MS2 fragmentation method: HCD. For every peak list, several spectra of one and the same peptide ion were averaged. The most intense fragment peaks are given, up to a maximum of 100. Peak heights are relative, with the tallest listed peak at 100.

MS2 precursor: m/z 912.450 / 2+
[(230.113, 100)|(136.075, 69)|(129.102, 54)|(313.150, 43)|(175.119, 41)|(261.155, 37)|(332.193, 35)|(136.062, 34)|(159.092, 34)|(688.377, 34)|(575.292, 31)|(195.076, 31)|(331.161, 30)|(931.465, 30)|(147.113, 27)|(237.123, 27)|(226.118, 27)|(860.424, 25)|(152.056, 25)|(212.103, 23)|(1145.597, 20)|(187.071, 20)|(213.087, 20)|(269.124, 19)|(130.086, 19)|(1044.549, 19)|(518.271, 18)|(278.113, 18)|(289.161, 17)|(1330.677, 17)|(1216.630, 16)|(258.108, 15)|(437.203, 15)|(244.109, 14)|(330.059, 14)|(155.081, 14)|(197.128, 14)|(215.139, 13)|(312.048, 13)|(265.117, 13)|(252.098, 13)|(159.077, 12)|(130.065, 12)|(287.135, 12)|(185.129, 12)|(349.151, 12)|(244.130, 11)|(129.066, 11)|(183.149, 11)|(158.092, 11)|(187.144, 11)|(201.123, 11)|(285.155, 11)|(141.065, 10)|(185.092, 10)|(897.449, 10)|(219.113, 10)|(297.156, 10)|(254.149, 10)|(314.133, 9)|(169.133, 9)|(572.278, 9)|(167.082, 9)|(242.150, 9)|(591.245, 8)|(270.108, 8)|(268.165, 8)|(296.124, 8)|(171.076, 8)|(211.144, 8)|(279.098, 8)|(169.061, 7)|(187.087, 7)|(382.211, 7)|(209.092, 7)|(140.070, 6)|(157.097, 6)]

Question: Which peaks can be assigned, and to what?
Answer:
147.113 y(1) +K
261.155 y(2) +N
332.193 y(3) +A
518.271 y(4) +W
575.292 y(5) +G
688.377 y(6) +L
860.424 y(8) +GD
931.465 y(9) +A
1044.549 y(10) +L
1145.597 y(11) +T
1216.630 y(12) +A
1330.677 y(13) +N
230.113 b(2) +TQ
331.161 b(3) +T
129.102 y(1)-H2O
130.086 y(1)-NH3
244.130 y(2)-NH3
212.103 b(2)-H2O
213.087 b(2)-NH3
313.150 b(3)-H2O
314.133 b(3)-NH3
591.245 b(5)-NH3
129.066 int. AG
185.129 int. LA
187.144 int. TL-CO
197.128 int. TL-H2O
215.139 int. TL
237.123 int. TY-CO
242.150 int. LAG
244.109 int. GW
265.117 int. TY
269.124 int. NAT-H2O
278.113 int. YN
287.135 int. NAT
349.151 int. YNA
136.075 imm. Y
159.092 imm. W

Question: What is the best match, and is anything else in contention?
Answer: TQTYNATLAGDLGWANK (99%)

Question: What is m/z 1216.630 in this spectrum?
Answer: Peak at m/z 1216.630, assigned y(12): the last 12 residues (ATLAGDLGWANK), charge 1+.

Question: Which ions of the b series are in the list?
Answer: b2 and b3.